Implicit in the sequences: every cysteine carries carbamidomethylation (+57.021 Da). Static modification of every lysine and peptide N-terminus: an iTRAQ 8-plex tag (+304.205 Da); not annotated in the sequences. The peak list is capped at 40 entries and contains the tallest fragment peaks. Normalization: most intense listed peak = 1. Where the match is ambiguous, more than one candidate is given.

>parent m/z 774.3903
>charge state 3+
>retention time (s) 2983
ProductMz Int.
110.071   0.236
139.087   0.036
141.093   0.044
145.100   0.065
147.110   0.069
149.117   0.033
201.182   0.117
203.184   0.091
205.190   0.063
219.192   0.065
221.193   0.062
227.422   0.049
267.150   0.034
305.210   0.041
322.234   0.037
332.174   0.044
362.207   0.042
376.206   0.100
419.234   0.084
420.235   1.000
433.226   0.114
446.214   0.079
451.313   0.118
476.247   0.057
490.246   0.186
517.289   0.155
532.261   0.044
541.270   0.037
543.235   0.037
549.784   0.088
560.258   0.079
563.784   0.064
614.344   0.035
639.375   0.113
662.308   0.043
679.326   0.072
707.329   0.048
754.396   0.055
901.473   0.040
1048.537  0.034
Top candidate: DPPHNNFFFFDGMK
Est. probability: 99%
PTMs: only the fixed ones; Precursor error: -3.0 ppm; Share of listed intensity explained: 64%; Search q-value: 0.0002; Neutral mass: 2320.149 Da; Order not shown by the fragments: G12-M13
Labelled peaks:
110.071: H immonium
305.210: whole tag
376.206: b4++
420.235: b1
433.226: b5++
446.214: int. PPHN
451.313: y1
490.246: b6++
517.289: b2
560.258: int. PPHNN
563.784: b7++
614.344: b3
639.375: y3
754.396: y4
901.473: y5
1048.537: y6

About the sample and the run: The sample originates from Capra hircus. Experimental condition: strain: Anhui white goat; material: ovary; itraq mix: prepubertal and pubertal ovaries. Protease: trypsin. These spectra were measured on Q Exactive HF.